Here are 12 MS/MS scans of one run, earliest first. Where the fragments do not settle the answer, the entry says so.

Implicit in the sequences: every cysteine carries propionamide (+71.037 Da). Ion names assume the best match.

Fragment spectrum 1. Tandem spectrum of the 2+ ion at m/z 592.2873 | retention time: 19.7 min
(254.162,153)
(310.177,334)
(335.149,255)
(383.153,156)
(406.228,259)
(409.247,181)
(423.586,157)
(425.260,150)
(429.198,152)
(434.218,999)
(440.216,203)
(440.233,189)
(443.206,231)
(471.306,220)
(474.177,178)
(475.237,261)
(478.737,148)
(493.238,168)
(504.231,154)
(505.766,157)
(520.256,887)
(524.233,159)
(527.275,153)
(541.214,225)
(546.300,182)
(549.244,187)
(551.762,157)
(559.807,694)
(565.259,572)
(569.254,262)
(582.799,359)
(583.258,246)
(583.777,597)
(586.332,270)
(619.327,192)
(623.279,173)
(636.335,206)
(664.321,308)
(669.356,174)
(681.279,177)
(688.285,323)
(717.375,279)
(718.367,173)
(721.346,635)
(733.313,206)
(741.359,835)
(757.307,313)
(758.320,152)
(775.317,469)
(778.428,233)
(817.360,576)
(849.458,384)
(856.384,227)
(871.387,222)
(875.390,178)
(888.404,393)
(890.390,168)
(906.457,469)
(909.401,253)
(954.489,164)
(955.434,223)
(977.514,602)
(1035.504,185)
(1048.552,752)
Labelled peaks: [(310.18, "y2"), (409.25, "y3"), (741.36, "y6"), (475.24, "y8(2+)"), (443.21, "b4"), (688.29, "b6"), (775.32, "b7"), (757.31, "b7-H2O"), (856.38, "b8-H2O"), (583.78, "p-NH3(2+)")]
Proposed peptides:
- SFAHCASVYK - firm, 99%

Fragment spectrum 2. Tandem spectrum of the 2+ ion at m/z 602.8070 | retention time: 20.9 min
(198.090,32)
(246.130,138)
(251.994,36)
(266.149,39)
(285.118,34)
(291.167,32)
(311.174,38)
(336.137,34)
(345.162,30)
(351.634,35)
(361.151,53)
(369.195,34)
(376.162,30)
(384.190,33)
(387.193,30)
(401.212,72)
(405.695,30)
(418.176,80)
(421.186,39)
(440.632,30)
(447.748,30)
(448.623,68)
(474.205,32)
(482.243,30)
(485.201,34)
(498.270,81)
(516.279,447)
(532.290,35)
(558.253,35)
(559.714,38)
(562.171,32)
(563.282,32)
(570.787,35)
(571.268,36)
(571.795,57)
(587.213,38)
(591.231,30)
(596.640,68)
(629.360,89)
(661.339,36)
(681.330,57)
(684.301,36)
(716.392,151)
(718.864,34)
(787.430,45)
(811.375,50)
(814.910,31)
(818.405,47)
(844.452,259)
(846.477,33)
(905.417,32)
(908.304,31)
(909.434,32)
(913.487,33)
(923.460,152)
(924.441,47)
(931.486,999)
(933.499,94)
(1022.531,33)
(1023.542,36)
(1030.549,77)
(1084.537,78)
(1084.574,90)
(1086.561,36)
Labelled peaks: [(291.17, "y3"), (516.28, "y5"), (629.36, "y6"), (716.39, "y7"), (787.43, "y8"), (844.45, "y9"), (931.49, "y10"), (1030.55, "y11"), (361.15, "b3"), (418.18, "b4"), (401.21, "y4-H2O"), (498.27, "y5-H2O"), (246.13, "a2")]
Proposed peptides:
- CVSGASLPQGSK - firm, 99%

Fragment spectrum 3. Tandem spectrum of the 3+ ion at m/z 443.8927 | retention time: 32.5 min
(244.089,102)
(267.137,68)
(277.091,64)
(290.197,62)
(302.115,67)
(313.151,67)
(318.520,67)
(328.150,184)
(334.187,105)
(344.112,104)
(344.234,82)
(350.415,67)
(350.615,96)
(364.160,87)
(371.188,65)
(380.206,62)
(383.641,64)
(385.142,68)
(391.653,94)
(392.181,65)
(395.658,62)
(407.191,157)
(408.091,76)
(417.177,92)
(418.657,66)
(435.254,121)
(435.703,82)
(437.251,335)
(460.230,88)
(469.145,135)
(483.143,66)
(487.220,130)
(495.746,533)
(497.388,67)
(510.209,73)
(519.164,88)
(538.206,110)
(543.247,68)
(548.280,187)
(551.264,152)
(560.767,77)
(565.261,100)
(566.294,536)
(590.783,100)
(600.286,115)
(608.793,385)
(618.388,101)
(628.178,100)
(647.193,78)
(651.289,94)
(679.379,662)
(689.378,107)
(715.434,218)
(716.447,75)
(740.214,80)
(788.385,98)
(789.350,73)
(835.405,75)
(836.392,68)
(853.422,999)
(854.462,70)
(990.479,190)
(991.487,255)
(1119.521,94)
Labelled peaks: [(437.25, "y3"), (566.29, "y4"), (679.38, "y5"), (853.42, "y6"), (990.48, "y7"), (495.75, "y7(2+)"), (1119.52, "y8"), (608.79, "y9(2+)"), (651.29, "b5"), (548.28, "y4-H2O"), (835.41, "y6-H2O"), (836.39, "y6-NH3"), (551.26, "y8-H2O(2+)"), (600.29, "y9-NH3(2+)"), (364.16, "internal-PEH"), (392.18, "internal-EYV"), (417.18, "internal-CIE"), (538.21, "internal-PEHC")]
Proposed peptides:
- LPEHCIEYVR - firm, 99%

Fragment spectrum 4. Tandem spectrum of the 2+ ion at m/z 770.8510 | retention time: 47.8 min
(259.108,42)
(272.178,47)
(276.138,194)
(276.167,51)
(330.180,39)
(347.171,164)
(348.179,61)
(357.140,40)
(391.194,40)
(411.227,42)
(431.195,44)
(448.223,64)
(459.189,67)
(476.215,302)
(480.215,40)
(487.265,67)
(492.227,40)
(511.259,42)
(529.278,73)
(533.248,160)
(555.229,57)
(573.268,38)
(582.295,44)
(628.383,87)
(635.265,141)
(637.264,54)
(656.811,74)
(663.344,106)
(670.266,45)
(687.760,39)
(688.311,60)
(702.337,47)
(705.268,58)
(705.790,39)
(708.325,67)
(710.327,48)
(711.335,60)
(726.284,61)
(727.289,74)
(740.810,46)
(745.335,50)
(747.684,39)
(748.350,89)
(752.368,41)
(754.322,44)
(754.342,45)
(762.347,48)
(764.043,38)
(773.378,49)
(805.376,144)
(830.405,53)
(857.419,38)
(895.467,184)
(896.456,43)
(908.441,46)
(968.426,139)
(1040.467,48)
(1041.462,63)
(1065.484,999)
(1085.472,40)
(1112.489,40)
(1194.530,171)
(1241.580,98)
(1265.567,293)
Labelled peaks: [(276.17, "y2"), (391.19, "y3"), (635.27, "y5"), (748.35, "y6"), (805.38, "y7"), (968.43, "y8"), (1065.48, "y9"), (533.25, "y9(2+)"), (1194.53, "y10"), (1265.57, "y11"), (276.14, "b2"), (347.17, "b3"), (476.22, "b4"), (573.27, "b5"), (688.31, "y12-H2O(2+)"), (259.11, "b2-NH3"), (459.19, "b4-NH3"), (448.22, "a4")]
Proposed peptides:
- FQAEPYGLEDDTR - firm, 99%

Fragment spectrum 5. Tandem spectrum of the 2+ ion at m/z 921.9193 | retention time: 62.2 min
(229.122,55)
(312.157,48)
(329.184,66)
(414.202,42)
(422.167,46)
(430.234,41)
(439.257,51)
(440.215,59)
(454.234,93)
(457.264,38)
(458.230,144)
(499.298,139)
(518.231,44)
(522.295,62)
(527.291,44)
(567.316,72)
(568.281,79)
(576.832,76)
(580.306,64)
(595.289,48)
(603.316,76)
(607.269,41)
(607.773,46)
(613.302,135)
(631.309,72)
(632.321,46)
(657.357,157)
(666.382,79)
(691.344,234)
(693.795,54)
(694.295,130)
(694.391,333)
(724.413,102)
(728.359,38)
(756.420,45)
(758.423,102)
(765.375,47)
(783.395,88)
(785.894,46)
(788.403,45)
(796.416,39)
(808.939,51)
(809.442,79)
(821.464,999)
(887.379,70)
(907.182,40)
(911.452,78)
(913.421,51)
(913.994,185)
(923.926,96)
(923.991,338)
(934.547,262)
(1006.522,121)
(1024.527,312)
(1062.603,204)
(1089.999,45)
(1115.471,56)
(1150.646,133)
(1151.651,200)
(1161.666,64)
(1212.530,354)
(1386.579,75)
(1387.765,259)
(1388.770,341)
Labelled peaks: [(887.38, "y7"), (1115.47, "y9"), (1212.53, "y10"), (1386.58, "y11"), (693.80, "y11(2+)"), (457.26, "b4"), (631.31, "b5"), (728.36, "b6"), (439.26, "b4-H2O"), (613.30, "b5-H2O"), (603.32, "a5")]
Proposed peptides:
- LLTECPPMMDTEYTK - good, 90%

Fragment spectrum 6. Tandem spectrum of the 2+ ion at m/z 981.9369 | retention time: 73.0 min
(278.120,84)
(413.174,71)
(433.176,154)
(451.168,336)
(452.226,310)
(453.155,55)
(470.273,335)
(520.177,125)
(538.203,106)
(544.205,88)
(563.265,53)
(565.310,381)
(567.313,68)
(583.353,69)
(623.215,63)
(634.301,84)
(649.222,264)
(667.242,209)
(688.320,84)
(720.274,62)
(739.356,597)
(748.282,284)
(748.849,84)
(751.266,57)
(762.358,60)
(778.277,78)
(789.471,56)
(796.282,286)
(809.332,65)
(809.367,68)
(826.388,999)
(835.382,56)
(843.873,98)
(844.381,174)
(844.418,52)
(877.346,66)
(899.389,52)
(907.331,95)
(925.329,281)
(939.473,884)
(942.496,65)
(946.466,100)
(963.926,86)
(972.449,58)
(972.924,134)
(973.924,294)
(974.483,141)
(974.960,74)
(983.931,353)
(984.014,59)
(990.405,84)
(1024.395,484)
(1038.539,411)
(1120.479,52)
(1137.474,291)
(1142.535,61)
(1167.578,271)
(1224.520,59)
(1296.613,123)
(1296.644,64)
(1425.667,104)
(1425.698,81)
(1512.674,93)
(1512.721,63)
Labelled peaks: [(452.23, "y3"), (565.31, "y4"), (739.36, "y5"), (826.39, "y6"), (939.47, "y7"), (1038.54, "y8"), (1167.58, "y9"), (1296.61, "y10"), (1425.67, "y11"), (1512.72, "y12"), (843.87, "y13(2+)"), (451.17, "b3"), (538.20, "b4"), (667.24, "b5"), (796.28, "b6"), (925.33, "b7"), (1024.40, "b8"), (1137.47, "b9"), (1224.52, "b10"), (809.37, "y6-NH3"), (899.39, "y14-H2O(2+)"), (520.18, "b4-H2O"), (649.22, "b5-H2O"), (778.28, "b6-H2O"), (907.33, "b7-H2O"), (972.92, "p-H2O(2+)"), (844.38, "y13(2+) isotope")]
Proposed peptides:
- FECSEEEVLSCLYNR - firm, 99%

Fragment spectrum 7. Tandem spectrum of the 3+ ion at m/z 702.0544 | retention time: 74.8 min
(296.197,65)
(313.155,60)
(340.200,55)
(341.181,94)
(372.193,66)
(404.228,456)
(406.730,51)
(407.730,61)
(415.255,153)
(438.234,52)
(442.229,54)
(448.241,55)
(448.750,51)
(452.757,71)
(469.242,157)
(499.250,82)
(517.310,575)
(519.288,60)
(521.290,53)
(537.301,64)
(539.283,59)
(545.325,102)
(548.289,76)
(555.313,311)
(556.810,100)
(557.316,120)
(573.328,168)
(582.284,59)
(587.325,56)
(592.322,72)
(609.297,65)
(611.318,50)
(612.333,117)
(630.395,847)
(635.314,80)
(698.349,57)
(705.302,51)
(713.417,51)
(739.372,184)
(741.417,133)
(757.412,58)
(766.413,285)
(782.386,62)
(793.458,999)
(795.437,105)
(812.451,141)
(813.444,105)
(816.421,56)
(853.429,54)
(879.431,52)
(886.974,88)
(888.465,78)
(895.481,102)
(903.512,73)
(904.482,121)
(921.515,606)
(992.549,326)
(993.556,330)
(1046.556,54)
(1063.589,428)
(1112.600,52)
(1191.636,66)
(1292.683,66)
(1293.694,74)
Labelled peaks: [(404.23, "y3"), (517.31, "y4"), (630.40, "y5"), (793.46, "y6"), (921.52, "y7"), (992.55, "y8"), (1063.59, "y9"), (1191.64, "y10"), (1292.68, "y11"), (766.41, "y14(2+)"), (415.26, "b4"), (573.33, "b6"), (741.42, "b8"), (812.45, "b9"), (1112.60, "b12"), (903.51, "y7-H2O"), (904.48, "y7-NH3"), (1046.56, "y9-NH3"), (587.33, "y10-H2O(2+)"), (757.41, "y14-H2O(2+)"), (886.97, "y17-H2O(2+)"), (296.20, "b3-H2O"), (555.31, "b6-H2O"), (895.48, "b10-H2O"), (1293.69, "b14-H2O"), (545.33, "a6"), (713.42, "a8"), (341.18, "internal-TPAA"), (469.24, "internal-PAATQ"), (993.56, "y8 isotope")]
Proposed peptides:
- VTITGTPAATQAAQYLITQR - firm, 99%

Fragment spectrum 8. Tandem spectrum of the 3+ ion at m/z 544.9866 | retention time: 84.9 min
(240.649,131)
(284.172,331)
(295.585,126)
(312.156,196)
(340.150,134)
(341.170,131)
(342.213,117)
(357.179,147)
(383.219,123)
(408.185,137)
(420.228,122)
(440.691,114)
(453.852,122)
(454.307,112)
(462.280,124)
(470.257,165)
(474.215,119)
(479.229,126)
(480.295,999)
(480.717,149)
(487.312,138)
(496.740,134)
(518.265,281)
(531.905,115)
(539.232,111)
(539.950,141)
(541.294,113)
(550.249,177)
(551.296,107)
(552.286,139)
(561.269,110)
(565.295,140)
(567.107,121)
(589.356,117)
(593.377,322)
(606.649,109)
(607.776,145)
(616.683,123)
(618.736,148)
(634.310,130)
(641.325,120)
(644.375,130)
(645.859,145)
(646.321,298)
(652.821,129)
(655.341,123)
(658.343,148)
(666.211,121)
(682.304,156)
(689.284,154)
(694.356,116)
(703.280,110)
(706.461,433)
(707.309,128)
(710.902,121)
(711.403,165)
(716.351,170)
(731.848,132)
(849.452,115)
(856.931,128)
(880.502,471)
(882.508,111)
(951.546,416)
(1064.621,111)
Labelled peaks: [(284.17, "y2"), (480.30, "y4"), (240.65, "y4(2+)"), (593.38, "y5"), (706.46, "y6"), (880.50, "y7"), (951.55, "y8"), (1064.62, "y9"), (710.90, "y12(2+)"), (454.31, "b4"), (462.28, "y4-H2O"), (357.18, "internal-IQD"), (711.40, "y12(2+) isotope")]
Proposed peptides:
- VIIQDIACLLPVHK - firm, 99%

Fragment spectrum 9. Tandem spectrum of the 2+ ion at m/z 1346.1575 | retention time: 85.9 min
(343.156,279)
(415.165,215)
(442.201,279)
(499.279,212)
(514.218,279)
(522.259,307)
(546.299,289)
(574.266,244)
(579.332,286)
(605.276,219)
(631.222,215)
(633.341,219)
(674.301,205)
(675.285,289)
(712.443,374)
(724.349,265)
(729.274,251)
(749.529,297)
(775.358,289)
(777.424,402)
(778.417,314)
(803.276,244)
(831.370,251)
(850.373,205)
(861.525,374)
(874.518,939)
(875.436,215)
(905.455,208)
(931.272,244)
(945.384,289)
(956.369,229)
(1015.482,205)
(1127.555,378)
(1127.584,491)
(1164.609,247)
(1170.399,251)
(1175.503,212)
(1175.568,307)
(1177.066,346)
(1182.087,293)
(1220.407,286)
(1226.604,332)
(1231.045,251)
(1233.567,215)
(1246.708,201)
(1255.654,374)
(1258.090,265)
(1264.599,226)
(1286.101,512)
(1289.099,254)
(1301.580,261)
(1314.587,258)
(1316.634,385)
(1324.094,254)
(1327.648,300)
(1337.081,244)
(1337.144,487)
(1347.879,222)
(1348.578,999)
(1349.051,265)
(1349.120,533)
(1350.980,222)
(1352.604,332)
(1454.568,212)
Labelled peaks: [(874.52, "y7"), (343.16, "b4"), (945.38, "b9"), (1337.14, "p-H2O(2+)")]
Proposed peptides:
- GGLDWCNAGWLSDGSVQYPITKPR - tentative, 60%
- something unlisted - tentative, 40%

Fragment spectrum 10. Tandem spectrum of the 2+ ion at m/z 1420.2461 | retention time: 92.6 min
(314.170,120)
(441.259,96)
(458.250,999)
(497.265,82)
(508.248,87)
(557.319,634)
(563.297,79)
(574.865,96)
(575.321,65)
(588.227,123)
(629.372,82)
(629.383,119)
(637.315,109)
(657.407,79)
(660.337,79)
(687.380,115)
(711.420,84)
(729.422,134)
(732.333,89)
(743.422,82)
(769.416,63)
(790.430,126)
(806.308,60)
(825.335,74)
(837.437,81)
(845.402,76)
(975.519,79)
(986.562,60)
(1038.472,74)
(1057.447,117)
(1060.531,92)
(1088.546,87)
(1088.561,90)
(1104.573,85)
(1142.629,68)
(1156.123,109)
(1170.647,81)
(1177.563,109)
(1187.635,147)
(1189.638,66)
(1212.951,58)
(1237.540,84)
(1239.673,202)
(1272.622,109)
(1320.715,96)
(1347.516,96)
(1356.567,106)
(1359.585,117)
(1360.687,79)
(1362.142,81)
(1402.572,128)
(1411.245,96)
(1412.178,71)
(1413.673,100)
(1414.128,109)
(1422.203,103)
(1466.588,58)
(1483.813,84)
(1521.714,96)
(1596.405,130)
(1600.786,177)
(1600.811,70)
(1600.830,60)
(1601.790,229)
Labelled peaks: [(458.25, "y3"), (557.32, "y4"), (743.42, "y6"), (1142.63, "y10"), (1239.67, "y11"), (729.42, "b7"), (1088.56, "b11"), (1187.64, "b12"), (1600.81, "b16"), (975.52, "y18-NH3(2+)"), (497.27, "b5-H2O"), (769.42, "b8-NH3"), (1411.25, "p-H2O(2+)")]
Proposed peptides:
- TVVNTITGSTNVGDQLPTGQLSVVPWR - good, 90%

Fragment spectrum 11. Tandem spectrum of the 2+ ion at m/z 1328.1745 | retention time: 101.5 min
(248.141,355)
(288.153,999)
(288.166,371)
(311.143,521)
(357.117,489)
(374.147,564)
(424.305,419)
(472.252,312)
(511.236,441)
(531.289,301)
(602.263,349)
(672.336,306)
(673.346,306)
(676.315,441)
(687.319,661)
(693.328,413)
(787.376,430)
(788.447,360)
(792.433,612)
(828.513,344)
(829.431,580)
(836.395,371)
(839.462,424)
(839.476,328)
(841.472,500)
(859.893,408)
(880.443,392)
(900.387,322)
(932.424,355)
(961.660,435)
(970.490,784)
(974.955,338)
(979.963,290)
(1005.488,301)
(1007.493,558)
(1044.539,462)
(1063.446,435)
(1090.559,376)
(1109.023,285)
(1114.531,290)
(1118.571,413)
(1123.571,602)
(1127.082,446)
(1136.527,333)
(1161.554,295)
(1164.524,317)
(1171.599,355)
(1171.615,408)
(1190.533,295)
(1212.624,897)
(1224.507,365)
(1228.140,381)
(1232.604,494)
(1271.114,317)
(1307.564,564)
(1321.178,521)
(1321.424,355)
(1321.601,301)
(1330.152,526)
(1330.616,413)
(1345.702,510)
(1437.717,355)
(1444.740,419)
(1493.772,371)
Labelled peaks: [(672.34, "y5"), (1090.56, "y9"), (1171.60, "y20(2+)"), (1228.14, "y21(2+)"), (687.32, "b6"), (970.49, "b9"), (1212.62, "b11"), (1437.72, "b13"), (1127.08, "y19-H2O(2+)")]
Proposed peptides:
- EALAQCVLAEIPQQVVGYFNTYK - fair, 65%
- PSGALGNFSLEHGGLAGPEQYRELR - speculative, 10%
- something unlisted - speculative, 25%
More than one sequence is compatible with the scan.

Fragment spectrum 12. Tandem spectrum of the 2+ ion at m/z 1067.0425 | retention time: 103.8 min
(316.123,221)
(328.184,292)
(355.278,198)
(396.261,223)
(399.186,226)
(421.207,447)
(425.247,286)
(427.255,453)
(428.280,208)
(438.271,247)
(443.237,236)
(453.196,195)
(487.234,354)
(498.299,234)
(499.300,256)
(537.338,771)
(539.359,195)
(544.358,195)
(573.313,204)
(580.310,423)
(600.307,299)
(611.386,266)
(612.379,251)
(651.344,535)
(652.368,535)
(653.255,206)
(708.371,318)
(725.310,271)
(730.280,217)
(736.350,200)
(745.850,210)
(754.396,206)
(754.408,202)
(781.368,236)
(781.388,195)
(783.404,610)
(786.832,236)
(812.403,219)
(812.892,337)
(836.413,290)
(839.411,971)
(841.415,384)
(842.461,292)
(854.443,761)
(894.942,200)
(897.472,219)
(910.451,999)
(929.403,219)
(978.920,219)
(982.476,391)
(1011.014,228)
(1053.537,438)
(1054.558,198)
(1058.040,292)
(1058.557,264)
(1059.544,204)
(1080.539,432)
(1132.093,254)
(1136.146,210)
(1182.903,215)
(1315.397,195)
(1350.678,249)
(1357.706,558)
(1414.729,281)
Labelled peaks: [(580.31, "y4"), (651.34, "y5"), (839.41, "y7"), (910.45, "y8"), (1080.54, "y10"), (1350.68, "y13"), (438.27, "b4"), (537.34, "b5"), (652.37, "b6"), (783.40, "b7"), (854.44, "b8"), (1053.54, "b10"), (1058.04, "p-H2O(2+)"), (328.18, "internal-LVD")]
Proposed peptides:
- LPNLVDMAAQVAAGMAYIER - firm, 99%

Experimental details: organism=Homo sapiens. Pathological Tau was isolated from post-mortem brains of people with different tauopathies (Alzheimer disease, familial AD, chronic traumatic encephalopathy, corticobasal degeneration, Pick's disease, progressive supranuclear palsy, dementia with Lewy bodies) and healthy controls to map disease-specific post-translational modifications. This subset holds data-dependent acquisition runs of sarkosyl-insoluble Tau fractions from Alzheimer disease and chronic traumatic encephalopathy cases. Sample details: material: cerebral cortex; clinical group: chronic traumatic encephalopathy; extract: sarkosyl-insoluble fraction. Proteolysis: trypsin. The peptides were measured on timsTOF Pro.